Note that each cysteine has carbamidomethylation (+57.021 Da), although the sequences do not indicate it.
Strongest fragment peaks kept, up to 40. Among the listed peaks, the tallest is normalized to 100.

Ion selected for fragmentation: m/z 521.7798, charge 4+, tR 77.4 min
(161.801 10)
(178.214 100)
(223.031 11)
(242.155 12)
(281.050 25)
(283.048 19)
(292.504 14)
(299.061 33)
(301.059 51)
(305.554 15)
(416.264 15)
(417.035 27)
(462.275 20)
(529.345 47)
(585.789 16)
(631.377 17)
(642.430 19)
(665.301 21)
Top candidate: YK(+114.04)EHPEALSCLLLQLR 90%
Monoisotopic mass: 2083.0884 Da
Explained intensity: 22%
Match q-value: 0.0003
From protein: Integrator complex subunit 3 (INTS3, Q68E01)
Residues: 834-849
Species: Homo sapiens
Precursor neutral mass: 2083.090 Da
Order taken from the database: Y1-C10, Q14-R16
Peaks accounted for:
| m/z | ion |
|---|---|
| 529.345 | y4 |
| 665.301 | b10++ |
| 642.430 | y5 |
| 416.264 | y3 |

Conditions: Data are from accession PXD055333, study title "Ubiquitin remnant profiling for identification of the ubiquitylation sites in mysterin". Sample: Homo sapiens. Conditions of this sample: strain: HEK293T; material: cells; genotype: mysterin RING finger and RZ finger mutant (H4014N/H4509A) overexpression; extract: K-ε-GG ubiquitin remnant peptide enrichment. The peptides come from proteins digested with trypsin. MS/MS on Orbitrap Fusion Lumos, fragmentation by HCD.